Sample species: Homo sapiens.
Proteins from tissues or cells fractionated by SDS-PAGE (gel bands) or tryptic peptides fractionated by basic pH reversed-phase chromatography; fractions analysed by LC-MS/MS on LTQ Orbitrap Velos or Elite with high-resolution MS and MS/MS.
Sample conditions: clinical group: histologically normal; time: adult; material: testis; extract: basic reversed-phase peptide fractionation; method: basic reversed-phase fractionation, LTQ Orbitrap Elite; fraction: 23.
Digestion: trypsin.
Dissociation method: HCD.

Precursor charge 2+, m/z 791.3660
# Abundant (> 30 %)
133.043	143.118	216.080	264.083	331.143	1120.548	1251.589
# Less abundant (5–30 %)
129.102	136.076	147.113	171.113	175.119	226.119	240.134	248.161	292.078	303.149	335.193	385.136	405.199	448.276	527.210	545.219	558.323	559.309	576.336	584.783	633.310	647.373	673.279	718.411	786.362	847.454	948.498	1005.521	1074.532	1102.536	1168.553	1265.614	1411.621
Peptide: AVC(cam)MN(deam)GTEAAQLSTK
Reliability: 99%
PTMs: carbamidomethylation on C3 and deamidation on N5 | Chemical formula: C63H108N18O25S2 | Calculated monoisotopic mass: 1580.7174 Da | Error: +0.0 ppm | Backbone bonds with an ion: 13 of 14 | From protein: Serine/threonine-protein kinase STK11 (STK11, Q15831) | Residues: 389-403
Fragment matches: 129.10: y(1)-18 | 133.04: imm. C(cam) | 143.12: a(2) | 147.11: y(1) | 171.11: b(2) | 248.16: y(2) | 264.08: int C(cam)M-28 | 292.08: int C(cam)M | 303.15: a(3) | 331.14: b(3) | 335.19: y(3) | 448.28: y(4) | 558.32: y(5)-18 | 559.31: y(5)-17 | 576.34: y(5) | 647.37: y(6) | 718.41: y(7) | 847.45: y(8) | 948.50: y(9) | 1005.52: y(10) | 1102.54: y(11)-18 | 1120.55: y(11) | 1251.59: y(12) | 1411.62: y(13)